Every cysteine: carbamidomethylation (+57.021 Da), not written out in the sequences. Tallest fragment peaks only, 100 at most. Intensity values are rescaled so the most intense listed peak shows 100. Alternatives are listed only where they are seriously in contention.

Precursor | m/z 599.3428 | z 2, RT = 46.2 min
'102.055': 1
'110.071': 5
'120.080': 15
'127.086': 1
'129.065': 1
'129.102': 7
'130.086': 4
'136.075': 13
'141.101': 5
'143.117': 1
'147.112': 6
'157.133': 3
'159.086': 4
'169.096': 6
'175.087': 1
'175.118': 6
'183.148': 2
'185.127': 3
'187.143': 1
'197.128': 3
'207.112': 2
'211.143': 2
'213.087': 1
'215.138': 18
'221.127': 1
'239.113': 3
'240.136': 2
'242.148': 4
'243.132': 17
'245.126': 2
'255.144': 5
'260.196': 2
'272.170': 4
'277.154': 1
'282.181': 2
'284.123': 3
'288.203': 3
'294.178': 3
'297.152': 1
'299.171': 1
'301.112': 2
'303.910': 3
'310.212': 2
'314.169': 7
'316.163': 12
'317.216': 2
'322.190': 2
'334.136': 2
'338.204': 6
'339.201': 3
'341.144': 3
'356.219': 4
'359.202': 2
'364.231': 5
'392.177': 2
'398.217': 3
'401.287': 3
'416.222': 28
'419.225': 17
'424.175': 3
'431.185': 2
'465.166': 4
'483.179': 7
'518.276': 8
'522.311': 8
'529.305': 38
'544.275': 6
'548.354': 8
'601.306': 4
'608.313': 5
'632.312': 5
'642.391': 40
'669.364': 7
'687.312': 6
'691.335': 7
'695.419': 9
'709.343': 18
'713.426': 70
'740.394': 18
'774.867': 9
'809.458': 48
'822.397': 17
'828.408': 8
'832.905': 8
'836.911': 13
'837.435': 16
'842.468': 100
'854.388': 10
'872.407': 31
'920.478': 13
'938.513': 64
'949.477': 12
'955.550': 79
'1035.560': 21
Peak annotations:
- 175.118: y1+ +R
- 272.170: y2+ +P
- 359.202: y3+ +S
- 416.222: y4+ +G
- 529.305: y5+ +L
- 642.391: y6+ +L
- 713.426: y7+ +A
- 842.468: y8+ +E
- 955.550: y9+ +L
- 243.132: b2+ +EL
- 356.219: b3+ +L
- 255.144: y2-NH3+
- 695.419: y7-H2O+
- 338.204: b3-H2O+
- 102.055: a1+
- 215.138: a2+
- 157.133: internal-AL-CO
- 185.127: internal-AL
- 314.169: internal-LEA
Shortlist:
- ELLEALLGSPR (very strong, 99%)
Modified residues: none | Elemental formula: C53H92N14O17 | Bond coverage: 9 of 10 | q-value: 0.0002 | Protein: Ubiquitin conjugation factor E4 core domain-containing protein (PPAR00522_LOCUS21428, A0A7S0YT21) | Position in protein: 223-233 | Neutral mass: 1196.671 Da

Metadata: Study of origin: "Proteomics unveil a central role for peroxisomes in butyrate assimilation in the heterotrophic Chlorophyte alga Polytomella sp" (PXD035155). Taxonomy: Polytomella sp. SAG 198.80. Experimental condition: strain: SAG 198.80; material: cells; medium: HAP medium with acetate (1 gC/L); time: exponential growth phase. Protein cleavage by trypsin. Which instrument? Q Exactive HF.